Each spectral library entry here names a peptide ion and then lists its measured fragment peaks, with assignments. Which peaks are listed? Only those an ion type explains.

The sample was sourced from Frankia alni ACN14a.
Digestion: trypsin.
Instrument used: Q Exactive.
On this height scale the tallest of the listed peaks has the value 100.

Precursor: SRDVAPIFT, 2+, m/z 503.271
120.081 100 imm F, 739.409 42 b7, 711.415 40 a7, 529.273 29 b5, 267.134 21 y2
86.097 20 imm L/I, 70.066 20 imm P, 120.067 18 y1, 249.124 18 y2-H2O, 313.666 15 b6^2+
72.081 8 imm V, 183.149 7 internal-PI-CO, 143.118 6 internal-VA-CO, 171.113 5 internal-VA, 858.477 5 a8
74.061 4 imm T, 211.144 4 internal-PI, 102.055 4 y1-H2O, 886.476 4 b8, 626.325 4 b6
501.279 3 a5, 265.139 3 b5^2+, 458.239 3 b4, 494.267 3 precursor-H2O^2+, 359.167 2 b3
244.140 2 b2
Confidence: 0.99

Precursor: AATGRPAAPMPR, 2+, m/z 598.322
739.392 100 y7, 255.145 58 y2-NH3, 924.473 45 b10, 457.252 33 b5, 696.379 23 b8
175.119 22 y1, 896.475 22 a10, 115.087 15 a2, 589.812 14 precursor-NH3^2+, 500.265 14 y4
397.221 12 b9^2+, 143.082 12 b2, 112.087 11 imm R-NH3, 272.173 10 y2, 589.317 9 precursor-H2O^2+
1036.529 9 y10-NH3, 1021.534 8 b11, 370.200 8 y7^2+, 571.302 8 y5, 244.130 7 b3
440.230 7 b5-NH3, 439.735 3 y8-NH3^2+, 476.762 3 y9^2+, 158.092 3 y1-NH3, 348.692 3 b8^2+
157.108 3 y1-H2O, 169.097 3 internal-PA, 668.386 3 a8, 527.285 2 y10^2+, 483.241 2 y4-NH3
722.365 2 y7-NH3, 518.777 2 y10-NH3^2+, 793.432 2 b9, 625.345 2 b7
Confidence: 0.99

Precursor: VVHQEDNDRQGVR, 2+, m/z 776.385
767.883 100 precursor-NH3^2+, 615.370 50 y5, 175.119 43 y1, 844.436 39 y7, 668.802 39 y11-NH3^2+
767.385 38 precursor-H2O^2+, 708.334 35 b6, 677.326 33 y11^2+, 336.202 22 b3, 937.400 22 b8
459.266 20 y4, 110.072 14 imm H, 1377.654 13 b12, 422.725 12 y7^2+
Confidence: 0.99

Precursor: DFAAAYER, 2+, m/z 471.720
235.108 100 a2, 680.337 40 y6, 263.103 36 b2, 175.119 31 y1, 609.299 28 y5
120.081 24 imm F, 538.263 20 y4, 136.076 12 imm Y, 334.140 12 b3, 467.225 8 y3
115.087 5 internal-AA-CO, 143.082 5 internal-AA, 158.093 4 y1-NH3, 287.134 4 y2-NH3, 88.040 3 a1
84.045 3 imm E-H2O, 450.198 3 y3-NH3, 102.055 3 imm E, 304.161 3 y2, 112.087 3 imm R-NH3
245.092 3 b2-H2O, 293.114 2 internal-YE, 214.119 2 internal-AAA
Confidence: 0.99

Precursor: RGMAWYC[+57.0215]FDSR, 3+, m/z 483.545
136.076 100 imm Y, 262.151 99 y2, 602.287 58 b5, 684.277 57 y5, 416.207 38 b4
574.293 36 a5, 175.119 35 y1, 159.092 35 imm W, 524.246 33 y4, 120.081 30 imm F
133.043 25 imm C(cam), 737.356 19 a6, 377.178 19 y3, 388.213 18 a4, 765.348 17 b6
847.343 15 y6, 260.107 8 internal-GMA, 158.093 6 y1-NH3, 345.171 6 b3, 667.255 6 y5-NH3
245.124 5 y2-NH3, 342.641 4 y5^2+, 301.647 4 b5^2+, 112.087 4 imm R-NH3, 157.108 4 y1-H2O
104.053 4 imm M, 423.134 3 internal-C[+57.0215]FD
Confidence: 0.99

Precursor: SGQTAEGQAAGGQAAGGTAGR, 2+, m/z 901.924
1229.599 100 y15, 1044.513 96 y13, 973.483 90 y12, 1358.645 70 y16, 518.271 47 y6
660.342 38 y8, 1429.677 33 y17, 1172.570 28 y14, 845.422 27 y10, 589.304 14 y7
427.191 14 b5-H2O, 273.119 13 b3, 556.237 12 b6-H2O, 303.178 11 y3, 884.424 10 y11-H2O
374.168 10 b4, 356.158 9 b4-H2O, 232.140 9 y2, 445.206 9 b5, 812.346 8 b9-H2O
461.249 7 y5, 186.087 7 internal-GQ
Confidence: 0.99